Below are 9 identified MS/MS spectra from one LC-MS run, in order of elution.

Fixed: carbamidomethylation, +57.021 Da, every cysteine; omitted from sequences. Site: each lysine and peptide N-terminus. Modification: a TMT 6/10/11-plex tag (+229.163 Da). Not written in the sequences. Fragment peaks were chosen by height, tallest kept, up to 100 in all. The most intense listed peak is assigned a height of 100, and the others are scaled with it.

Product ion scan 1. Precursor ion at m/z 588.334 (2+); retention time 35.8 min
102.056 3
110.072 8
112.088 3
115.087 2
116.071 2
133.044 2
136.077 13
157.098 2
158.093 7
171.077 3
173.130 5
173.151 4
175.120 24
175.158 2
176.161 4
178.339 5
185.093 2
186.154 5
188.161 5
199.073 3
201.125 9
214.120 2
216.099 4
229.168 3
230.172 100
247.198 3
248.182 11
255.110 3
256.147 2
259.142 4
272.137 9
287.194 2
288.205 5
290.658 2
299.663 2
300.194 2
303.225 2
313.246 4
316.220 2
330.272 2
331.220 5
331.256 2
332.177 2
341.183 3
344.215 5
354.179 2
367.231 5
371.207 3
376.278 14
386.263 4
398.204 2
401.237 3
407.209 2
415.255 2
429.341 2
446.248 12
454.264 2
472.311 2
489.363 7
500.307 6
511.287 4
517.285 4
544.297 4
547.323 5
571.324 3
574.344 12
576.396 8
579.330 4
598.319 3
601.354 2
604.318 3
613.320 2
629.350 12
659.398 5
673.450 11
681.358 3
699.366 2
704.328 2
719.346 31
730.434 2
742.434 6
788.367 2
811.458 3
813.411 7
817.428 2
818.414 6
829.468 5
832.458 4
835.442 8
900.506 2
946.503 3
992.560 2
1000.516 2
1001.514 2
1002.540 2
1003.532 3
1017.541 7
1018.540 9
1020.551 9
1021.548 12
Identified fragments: imm. E 102.056, imm. R-NH3 112.088, y1-NH3 158.093, y1 175.120, intact tag 230.172, y2-NH3 259.142, a1 316.220, b1 344.215, b2 401.237, a3 472.311, b3 500.307, y5 547.323, parent-H2O^2+ 579.330, a4 601.354, b4 629.350, b5 742.434, b6-H2O 811.458, b6 829.468, y8 832.458, b7 900.506
Best hit: NGVELSATR (prob. 0.99)
Modifications: only the fixed ones
Molecular formula: C46[13C]4H87N14[15N]O17
From protein: Neuroplastin (NPTN, Q9Y639)
Protein's organism: Homo sapiens

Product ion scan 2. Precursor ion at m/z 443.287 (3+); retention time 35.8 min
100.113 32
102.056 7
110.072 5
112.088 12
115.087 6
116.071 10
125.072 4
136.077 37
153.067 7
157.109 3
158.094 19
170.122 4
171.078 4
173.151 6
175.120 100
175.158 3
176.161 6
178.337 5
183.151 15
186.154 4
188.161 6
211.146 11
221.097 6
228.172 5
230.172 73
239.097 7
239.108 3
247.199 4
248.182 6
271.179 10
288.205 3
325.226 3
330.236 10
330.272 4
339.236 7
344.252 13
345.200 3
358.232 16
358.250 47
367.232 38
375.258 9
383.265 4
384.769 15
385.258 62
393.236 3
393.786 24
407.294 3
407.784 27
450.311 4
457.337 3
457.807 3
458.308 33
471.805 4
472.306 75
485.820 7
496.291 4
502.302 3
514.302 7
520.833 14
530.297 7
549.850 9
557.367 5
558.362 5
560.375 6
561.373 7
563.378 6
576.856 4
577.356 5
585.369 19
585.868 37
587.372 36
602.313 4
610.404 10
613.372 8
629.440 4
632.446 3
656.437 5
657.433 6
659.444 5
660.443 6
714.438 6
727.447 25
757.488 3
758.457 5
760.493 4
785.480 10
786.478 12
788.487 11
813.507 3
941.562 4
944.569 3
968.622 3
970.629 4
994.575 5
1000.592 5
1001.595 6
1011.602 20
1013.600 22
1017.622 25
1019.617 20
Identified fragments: imm. E 102.056, imm. R-NH3 112.088, y1-H2O 157.109, y1-NH3 158.094, y1 175.120, intact tag 230.172, y2-NH3 271.179, y2 288.205, a1 330.236, b1 358.232, b2^2+ 358.250, y3 385.258, b3^2+ 407.784, b4^2+ 472.306, y6^2+ 485.820, y4-H2O 496.291, y4 514.302, b5^2+ 520.833, y5 613.372, y6 970.629
Best hit: QKVEPLR (prob. 0.99)
Modifications: only the fixed ones
Molecular formula: C54[13C]8H108N14[15N]2O15
From protein: Apolipoprotein A-I (APOA1, P02647)
Protein's organism: Homo sapiens

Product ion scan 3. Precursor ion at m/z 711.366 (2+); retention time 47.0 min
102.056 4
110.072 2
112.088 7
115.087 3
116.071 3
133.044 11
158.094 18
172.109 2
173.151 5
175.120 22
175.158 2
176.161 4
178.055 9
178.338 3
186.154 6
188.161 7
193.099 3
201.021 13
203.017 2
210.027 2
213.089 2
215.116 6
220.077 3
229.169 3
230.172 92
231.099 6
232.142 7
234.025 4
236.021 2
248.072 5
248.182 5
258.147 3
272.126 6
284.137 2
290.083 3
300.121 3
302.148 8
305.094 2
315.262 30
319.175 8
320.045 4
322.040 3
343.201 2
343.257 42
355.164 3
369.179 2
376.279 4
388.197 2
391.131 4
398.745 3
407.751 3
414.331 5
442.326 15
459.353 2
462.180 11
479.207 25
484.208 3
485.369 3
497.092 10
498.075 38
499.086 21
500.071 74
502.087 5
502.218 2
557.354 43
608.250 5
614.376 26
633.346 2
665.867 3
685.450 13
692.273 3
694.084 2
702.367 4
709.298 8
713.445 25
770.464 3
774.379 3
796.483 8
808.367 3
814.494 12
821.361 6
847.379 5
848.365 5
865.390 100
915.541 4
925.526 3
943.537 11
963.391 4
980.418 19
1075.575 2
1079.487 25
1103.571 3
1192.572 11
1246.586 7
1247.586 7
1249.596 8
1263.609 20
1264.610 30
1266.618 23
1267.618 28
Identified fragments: imm. E 102.056, imm. R-NH3 112.088, imm. C(cam) 133.044, y1-NH3 158.094, y1 175.120, internal TE-H2O 213.089, y2-NH3 215.116, internal CS-CO 220.077, intact tag 230.172, internal TE 231.099, y2 232.142, internal CS 248.072, internal GVT 258.147, internal VDG 272.126, internal EC 290.083, y3-NH3 302.148, internal CSG 305.094, a1 315.262, y3 319.175, b1 343.257, internal TEC 391.131, a2 414.331, b2 442.326, y4-NH3 462.180, y4 479.207, b3 557.354, y5 608.250, b4 614.376, a5 685.450, y6-NH3 692.273, parent-H2O^2+ 702.367, y6 709.298, b5 713.445, b6-H2O 796.483, y7 808.367, b6 814.494, y8-H2O 847.379, y8-NH3 848.365, y8 865.390, a7 915.541, b7-H2O 925.526, b7 943.537, y9-NH3 963.391, y9 980.418, a8 1075.575, y10 1079.487, b8 1103.571
Best hit: LVDGVTECSGR (prob. 0.99)
Modifications: only the fixed ones
Molecular formula: C55[13C]4H101N16[15N]O21S
From protein: Scavenger receptor cysteine-rich type 1 protein M130 (CD163, Q86VB7)
Protein's organism: Homo sapiens

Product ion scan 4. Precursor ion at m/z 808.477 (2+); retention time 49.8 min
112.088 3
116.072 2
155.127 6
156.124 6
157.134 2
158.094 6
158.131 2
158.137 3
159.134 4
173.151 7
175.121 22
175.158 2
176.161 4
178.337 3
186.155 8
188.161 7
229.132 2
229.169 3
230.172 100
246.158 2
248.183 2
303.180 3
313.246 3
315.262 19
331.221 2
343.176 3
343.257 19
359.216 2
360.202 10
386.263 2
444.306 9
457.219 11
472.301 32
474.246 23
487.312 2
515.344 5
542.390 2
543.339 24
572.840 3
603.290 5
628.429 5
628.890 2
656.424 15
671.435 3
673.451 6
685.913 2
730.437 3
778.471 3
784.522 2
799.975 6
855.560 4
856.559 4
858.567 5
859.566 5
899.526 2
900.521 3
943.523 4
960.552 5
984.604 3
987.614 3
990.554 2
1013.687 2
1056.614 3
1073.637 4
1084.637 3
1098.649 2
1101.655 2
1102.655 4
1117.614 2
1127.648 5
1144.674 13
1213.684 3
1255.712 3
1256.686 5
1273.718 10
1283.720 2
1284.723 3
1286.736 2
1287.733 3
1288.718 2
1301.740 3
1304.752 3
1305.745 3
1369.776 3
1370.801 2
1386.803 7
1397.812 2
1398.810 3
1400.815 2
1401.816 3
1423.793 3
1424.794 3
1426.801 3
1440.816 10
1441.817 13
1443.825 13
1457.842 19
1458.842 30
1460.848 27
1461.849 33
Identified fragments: imm. R-NH3 112.088, y1-NH3 158.094, y1 175.121, y2-NH3 229.132, intact tag 230.172, y2 246.158, y3 303.180, a1 315.262, y4-NH3 343.176, b1 343.257, y4 360.202, a2 444.306, y5-NH3 457.219, b2 472.301, y5 474.246, internal KE 487.312, a3 515.344, internal ALK 542.390, b3 543.339, y9^2+ 572.840, y6 603.290, a4 628.429, b7^2+ 628.890, b4 656.424, internal EALK 671.435, b9^2+ 685.913, parent-NH3^2+ 799.975, y7-NH3 943.523, y7 960.552, b5 1013.687, y8-NH3 1056.614, y8 1073.637, y9-NH3 1127.648, y9 1144.674, y10-H2O 1255.712, y10-NH3 1256.686, y10 1273.718
Best hit: LEALKENGGAR (prob. 0.99)
Modifications: only the fixed ones
Molecular formula: C64[13C]8H124N18[15N]2O21
From protein: Apolipoprotein A-I (APOA1, P02647)
Protein's organism: Homo sapiens

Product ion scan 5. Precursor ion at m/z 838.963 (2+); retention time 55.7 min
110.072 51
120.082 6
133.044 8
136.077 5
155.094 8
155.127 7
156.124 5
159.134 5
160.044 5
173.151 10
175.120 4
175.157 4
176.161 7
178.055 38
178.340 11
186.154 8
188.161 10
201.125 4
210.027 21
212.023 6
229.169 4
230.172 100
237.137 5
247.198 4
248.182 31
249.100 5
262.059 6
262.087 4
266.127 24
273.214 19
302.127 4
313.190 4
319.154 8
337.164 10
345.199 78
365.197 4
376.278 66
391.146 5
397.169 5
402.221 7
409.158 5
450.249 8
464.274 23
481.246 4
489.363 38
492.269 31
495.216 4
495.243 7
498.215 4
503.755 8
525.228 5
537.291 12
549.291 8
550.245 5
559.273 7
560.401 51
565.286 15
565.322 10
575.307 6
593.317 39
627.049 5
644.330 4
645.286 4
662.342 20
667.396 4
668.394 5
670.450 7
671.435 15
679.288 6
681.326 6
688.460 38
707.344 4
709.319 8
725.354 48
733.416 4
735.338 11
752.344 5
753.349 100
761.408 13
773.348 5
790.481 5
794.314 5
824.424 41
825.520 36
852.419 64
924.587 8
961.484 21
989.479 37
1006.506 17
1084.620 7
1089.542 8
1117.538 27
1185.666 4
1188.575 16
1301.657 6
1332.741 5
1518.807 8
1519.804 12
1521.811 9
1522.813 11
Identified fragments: imm. H 110.072, imm. F 120.082, imm. C(cam) 133.044, intact tag 230.172, internal VH 237.137, internal TC 262.087, internal HQ 266.127, internal QAL 313.190, internal HQA 337.164, b1 345.199, internal VHQ 365.197, y1 376.278, internal FTC-H2O 391.146, internal CVH 397.169, internal FTC 409.158, internal HQAL 450.249, a2 464.274, y2 489.363, b2 492.269, b6^2+ 495.243, internal TCVH 498.215, internal CVHQ 525.228, b7^2+ 559.273, y3 560.401, a3 565.322, b3-H2O 575.307, b3 593.317, y4-H2O 670.450, y4-NH3 671.435, y4 688.460, a4 725.354, b4-H2O 735.338, b4 753.349, a5 824.424, y5 825.520, b5 852.419, y6 924.587, a6 961.484, b6 989.479, y7 1084.620, a7 1089.542, b7 1117.538, y8 1185.666, b8 1188.575, b9 1301.657, y9 1332.741
Best hit: DFTCVHQALK (prob. 0.99)
Modifications: only the fixed ones
Molecular formula: C69[13C]8H123N17[15N]2O20S
From protein: Plasma protease C1 inhibitor (SERPING1, P05155)
Protein's organism: Homo sapiens

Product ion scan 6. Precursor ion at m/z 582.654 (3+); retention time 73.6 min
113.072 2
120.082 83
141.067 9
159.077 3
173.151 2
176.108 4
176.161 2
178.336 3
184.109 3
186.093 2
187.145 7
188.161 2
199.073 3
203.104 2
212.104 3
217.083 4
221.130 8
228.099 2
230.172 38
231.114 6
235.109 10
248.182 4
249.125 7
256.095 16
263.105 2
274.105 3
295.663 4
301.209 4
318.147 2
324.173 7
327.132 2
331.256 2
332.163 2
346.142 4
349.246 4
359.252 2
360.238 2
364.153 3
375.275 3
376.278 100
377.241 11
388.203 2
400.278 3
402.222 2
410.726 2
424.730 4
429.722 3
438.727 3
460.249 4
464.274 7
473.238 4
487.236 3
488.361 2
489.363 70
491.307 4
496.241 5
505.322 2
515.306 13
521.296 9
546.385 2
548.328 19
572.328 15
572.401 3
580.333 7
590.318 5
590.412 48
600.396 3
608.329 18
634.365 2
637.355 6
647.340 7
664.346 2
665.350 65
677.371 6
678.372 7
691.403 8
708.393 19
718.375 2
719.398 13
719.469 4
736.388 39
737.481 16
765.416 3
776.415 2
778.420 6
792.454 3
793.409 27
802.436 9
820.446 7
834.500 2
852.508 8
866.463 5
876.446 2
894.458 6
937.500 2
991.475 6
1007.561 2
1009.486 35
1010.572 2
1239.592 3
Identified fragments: imm. F 120.082, internal GT-H2O 141.067, internal GT 159.077, internal TD-H2O 199.073, internal TD 217.083, internal FT-CO 221.130, intact tag 230.172, internal FT-H2O 231.114, internal DF-CO 235.109, internal FT 249.125, internal GTD-H2O 256.095, internal DF 263.105, internal GTD 274.105, internal TDF-H2O 346.142, a1 349.246, y1-NH3 359.252, y4-H2O^2+ 360.238, internal TDF 364.153, y1 376.278, b1 377.241, b2 464.274, y2 489.363, b3 521.296, y3-H2O 572.401, a4 580.333, b4-H2O 590.318, y3 590.412, b4 608.329, a5 637.355, b5-H2O 647.340, b5 665.350, a6 708.393, b6-H2O 718.375, y4-H2O 719.469, b6 736.388, y4 737.481, a7 765.416, b7 793.409, y5-H2O 834.500, y5 852.508, a8 866.463, b8-H2O 876.446, b8 894.458, b9-H2O 991.475, b9 1009.486, y7 1010.572, b11-H2O 1239.592
Best hit: FSGSGAGTDFTLK (prob. 0.99)
Modifications: only the fixed ones
Molecular formula: C73[13C]8H126N16[15N]2O24
Probable co-eluting peptide: AVDGFTFTEGDK, 3+, precursor 582.31. Ions: b2 400.278, y2 491.307, b3 515.306, y3 548.328, b4 572.328, y4 677.371, b5 719.398, y5 778.420, b6 820.446

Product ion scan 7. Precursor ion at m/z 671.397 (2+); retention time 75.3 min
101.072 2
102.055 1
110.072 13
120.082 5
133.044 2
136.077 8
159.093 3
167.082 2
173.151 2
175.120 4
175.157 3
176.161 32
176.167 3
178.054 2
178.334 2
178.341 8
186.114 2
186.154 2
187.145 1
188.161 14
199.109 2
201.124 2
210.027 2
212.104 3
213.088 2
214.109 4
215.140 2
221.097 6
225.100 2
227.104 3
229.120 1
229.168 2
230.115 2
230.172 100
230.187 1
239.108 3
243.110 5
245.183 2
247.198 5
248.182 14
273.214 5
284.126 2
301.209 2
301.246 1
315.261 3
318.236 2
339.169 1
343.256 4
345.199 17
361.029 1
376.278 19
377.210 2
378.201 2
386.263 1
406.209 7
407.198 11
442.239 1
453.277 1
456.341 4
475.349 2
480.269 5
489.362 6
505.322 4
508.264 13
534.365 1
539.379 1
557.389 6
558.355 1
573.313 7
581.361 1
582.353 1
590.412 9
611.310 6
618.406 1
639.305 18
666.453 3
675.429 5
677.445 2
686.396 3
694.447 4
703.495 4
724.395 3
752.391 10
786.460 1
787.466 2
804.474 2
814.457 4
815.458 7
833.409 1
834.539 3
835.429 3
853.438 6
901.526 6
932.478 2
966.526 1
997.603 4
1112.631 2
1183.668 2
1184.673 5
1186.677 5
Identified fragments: imm. Y 136.077, intact tag 230.172, b1 345.199, y1 376.278, a2 480.269, y2 489.362, b2 508.264, y3 590.412, a3 611.310, b3 639.305, y4 703.495, a4 724.395, b4 752.391, y5 834.539, b5-H2O 835.429, b5 853.438, b6 966.526, y6 997.603
Best hit: DYMITLK (prob. 0.99)
Modifications: only the fixed ones
Molecular formula: C56[13C]8H106N10[15N]2O16S
From protein: Kit ligand (KITLG, P21583)
Protein's organism: Homo sapiens

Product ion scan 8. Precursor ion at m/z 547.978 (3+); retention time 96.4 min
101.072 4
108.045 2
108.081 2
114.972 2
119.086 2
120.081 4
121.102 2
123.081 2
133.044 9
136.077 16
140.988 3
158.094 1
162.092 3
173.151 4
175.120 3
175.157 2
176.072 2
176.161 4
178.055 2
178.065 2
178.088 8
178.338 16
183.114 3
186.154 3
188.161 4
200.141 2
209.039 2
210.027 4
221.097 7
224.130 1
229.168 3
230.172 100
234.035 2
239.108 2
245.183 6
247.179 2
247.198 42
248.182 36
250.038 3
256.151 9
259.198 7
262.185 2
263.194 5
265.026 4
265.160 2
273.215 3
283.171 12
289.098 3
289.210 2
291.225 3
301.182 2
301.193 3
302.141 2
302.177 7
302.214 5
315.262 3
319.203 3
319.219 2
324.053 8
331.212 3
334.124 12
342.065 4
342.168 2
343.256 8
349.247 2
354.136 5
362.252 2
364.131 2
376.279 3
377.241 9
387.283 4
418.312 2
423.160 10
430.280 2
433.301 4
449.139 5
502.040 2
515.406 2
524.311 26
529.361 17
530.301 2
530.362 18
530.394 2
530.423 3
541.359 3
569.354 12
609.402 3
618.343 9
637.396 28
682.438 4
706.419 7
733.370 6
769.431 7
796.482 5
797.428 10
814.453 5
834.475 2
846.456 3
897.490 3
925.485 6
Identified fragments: y1-NH3 158.094, y1 175.120, intact tag 230.172, a1 315.262, y3 331.212, b1 343.256, y4 430.280, a3 541.359, b3 569.354, y6 618.343, b4 682.438, y7 733.370, b5 796.482, y8 846.456
Best hit: LPEINLDGMVGVR (prob. 0.90)
Modifications: only the fixed ones
Molecular formula: C69[13C]4H125N18[15N]O21S
From protein: UPF0764 protein C16orf89 (C16orf89, Q6UX73)
Protein's organism: Homo sapiens

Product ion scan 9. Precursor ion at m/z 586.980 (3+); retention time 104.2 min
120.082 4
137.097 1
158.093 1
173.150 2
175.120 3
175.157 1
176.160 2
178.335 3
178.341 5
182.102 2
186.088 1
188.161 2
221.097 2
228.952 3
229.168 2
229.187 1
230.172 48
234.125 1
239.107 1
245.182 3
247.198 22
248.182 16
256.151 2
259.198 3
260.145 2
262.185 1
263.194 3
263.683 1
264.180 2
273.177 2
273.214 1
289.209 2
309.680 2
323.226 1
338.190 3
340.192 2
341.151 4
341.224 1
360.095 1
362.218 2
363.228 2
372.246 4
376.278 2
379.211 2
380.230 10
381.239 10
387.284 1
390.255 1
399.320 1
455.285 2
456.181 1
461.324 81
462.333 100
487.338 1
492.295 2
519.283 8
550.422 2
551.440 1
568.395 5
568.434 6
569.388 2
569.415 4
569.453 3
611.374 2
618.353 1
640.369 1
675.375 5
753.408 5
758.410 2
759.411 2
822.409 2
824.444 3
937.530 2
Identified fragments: imm. F 120.082, y1-NH3 158.093, y1 175.120, intact tag 230.172, a1 273.214, b2 372.246, y3 379.211, b3-CH4SO 455.285, y4 492.295, b3 519.283, b5-CH4SO 611.374, b4 618.353, b5 675.375, y6 753.408, b6-CH4SO 758.410, b6 822.409, y7 824.444, y8 937.530
Best hit: AAM(ox)VGM(ox)LANFLGFR (prob. 0.90)
Modifications: oxidation on M3 and oxidation on M6
Molecular formula: C76[13C]4H128N19[15N]O20S2
From protein: Angiotensinogen (AGT, P01019)
Protein's organism: Homo sapiens

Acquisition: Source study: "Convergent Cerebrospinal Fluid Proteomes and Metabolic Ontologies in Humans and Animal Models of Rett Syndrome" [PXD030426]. Organisms in this study: Homo sapiens and Rattus norvegicus. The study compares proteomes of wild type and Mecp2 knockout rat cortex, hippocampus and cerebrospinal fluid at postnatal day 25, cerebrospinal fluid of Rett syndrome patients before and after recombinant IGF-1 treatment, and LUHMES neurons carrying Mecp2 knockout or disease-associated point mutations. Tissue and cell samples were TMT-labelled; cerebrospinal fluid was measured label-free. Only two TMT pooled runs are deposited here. Protease for the digest: trypsin. MS2 spectra: HCD, acquired on Orbitrap Fusion Lumos.